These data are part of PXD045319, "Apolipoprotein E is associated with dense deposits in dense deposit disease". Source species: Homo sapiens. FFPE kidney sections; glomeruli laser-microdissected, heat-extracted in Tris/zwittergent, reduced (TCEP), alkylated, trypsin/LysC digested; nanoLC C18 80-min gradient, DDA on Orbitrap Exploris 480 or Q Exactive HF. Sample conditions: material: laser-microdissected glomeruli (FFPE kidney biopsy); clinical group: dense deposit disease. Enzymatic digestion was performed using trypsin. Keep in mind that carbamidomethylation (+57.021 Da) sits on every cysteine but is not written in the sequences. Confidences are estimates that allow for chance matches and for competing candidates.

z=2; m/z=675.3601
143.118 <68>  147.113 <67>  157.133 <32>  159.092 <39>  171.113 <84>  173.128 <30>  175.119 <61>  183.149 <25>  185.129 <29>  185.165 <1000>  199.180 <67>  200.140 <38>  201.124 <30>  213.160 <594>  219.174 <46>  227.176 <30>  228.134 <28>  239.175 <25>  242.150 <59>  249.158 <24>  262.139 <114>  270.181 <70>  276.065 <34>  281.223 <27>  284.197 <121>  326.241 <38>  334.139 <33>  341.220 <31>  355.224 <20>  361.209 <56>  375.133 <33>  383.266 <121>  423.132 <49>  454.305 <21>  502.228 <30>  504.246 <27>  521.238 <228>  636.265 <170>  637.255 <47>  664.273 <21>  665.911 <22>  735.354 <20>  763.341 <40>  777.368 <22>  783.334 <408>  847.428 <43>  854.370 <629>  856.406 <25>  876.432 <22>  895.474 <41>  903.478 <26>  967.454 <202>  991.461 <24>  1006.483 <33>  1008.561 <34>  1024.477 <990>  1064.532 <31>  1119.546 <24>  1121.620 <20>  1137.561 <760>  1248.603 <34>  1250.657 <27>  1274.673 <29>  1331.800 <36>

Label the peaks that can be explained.
147.11 y1
262.14 y2
361.21 y3
521.24 y4
636.27 y5
783.33 y6
854.37 y7
967.45 y8
1024.48 y9
1137.56 y10
213.16 b2
326.24 b3
383.27 b4
1119.55 y10-H2O
185.17 a2
143.12 IG-CO internal
157.13 LA-CO internal
171.11 IG internal
185.13 LA internal
199.18 II-CO internal
227.18 II internal
242.15 GLA internal
276.07 DC internal
284.20 IIG internal
334.14 AFD internal
375.13 DCV internal
423.13 FDC internal

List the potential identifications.
VIIGLAFDCVDK, firm

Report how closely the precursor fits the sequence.
Against the calculated m/z of 675.3603, the error is -0.3 ppm.